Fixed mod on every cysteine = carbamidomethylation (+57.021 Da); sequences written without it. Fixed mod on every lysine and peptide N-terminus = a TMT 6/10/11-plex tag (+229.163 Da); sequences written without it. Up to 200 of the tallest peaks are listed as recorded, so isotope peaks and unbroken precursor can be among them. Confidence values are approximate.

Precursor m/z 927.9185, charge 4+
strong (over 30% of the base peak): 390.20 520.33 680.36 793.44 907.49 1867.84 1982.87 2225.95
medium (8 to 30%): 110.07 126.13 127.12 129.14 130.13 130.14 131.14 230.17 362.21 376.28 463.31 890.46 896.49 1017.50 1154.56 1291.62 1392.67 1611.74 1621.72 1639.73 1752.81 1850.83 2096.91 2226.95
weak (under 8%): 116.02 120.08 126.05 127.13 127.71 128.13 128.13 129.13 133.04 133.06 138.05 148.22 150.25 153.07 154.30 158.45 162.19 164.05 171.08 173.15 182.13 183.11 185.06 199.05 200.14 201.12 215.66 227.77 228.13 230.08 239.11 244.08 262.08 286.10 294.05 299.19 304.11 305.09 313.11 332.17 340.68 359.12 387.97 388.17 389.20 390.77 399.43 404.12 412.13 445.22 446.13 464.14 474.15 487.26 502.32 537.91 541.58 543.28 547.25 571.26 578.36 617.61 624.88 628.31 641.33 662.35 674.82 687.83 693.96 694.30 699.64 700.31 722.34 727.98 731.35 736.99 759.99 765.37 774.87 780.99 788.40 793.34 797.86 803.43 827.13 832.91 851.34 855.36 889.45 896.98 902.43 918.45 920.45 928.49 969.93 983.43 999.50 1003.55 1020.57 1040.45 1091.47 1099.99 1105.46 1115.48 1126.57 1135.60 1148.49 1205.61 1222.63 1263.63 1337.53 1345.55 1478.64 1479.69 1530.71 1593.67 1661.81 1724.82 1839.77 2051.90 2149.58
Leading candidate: CPPGFTQHHTSCIDNN[+0.9840]ECTSDINLCGSK - tentative, 50%; alternatively CPPGFTQHHTSCIDN[+0.9840]NECTSDINLCGSK - doubtful, 25%; alternatively CPPGFTQHHTSCIDNNECTSDINLCGSK picked at isotope +1 - doubtful, 20%
Source protein: Fibrillin-1 (FBN1, P35555)
Ion assignments, assuming the first: y1 376.28, y2 463.31, y3 520.33, y4 680.36, y4²⁺ 340.68, y5 793.44, y6 907.49, y7 1020.57, y8 1135.60, y9 1222.63, y17²⁺ 1115.48, b1 390.20, b2 487.26, b4 641.33, b5 788.40, b6 889.45, b7 1017.50, b8 1154.56, b9 1291.62, b10 1392.67, b11 1479.69, b12 1639.73, b12³⁺ 547.25, b13 1752.81, b14 1867.84, b16 2096.91, b16³⁺ 699.64, b17 2225.95, y3-H2O 502.32, y4-H2O 662.35, y4-NH3²⁺ 332.17, y6-NH3 890.46, y7-NH3 1003.55, y16-H2O 2051.90, b7-H2O 999.50, b10-H2O²⁺ 687.83, b11-H2O²⁺ 731.35, b12-H2O 1621.72, b16-NH3²⁺ 1040.45, a1 362.21, a9 1263.63, a12 1611.74, a13 1724.82, internal IN-CO 200.14, internal IN 228.13, internal DN 230.08, internal HT 239.11, internal CT-H2O 244.08, internal CT 262.08, internal TSD-H2O 286.10, internal TSD 304.11, internal CGS 305.09, internal NN[+0.9840]E 359.12, internal NLC 388.17, internal CTSD 464.14, internal DNN[+0.9840]E 474.15, internal PPGFTQ 628.31, Imm-H 110.07, Imm-F 120.08, Imm-C(cam) 133.04, cleaved tag 230.17, reporter 126.13, reporter 127.12, reporter 127.13, reporter 128.13, reporter 128.13, reporter 129.13, reporter 129.14, reporter 130.13, reporter 130.14, reporter 131.14, b17+i 2226.95

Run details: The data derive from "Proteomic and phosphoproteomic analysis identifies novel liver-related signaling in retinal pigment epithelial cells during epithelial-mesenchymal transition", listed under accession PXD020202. The sample under study is from Homo sapiens. Sample details: strain: hiPSC-derived retinal pigment epithelium (from IMR-90 fibroblast iPSCs); material: cells. enzyme=trypsin. Instrument for these spectra: Q Exactive. Fragment peaks have been charge-reduced to 1+ wherever their charge could be determined.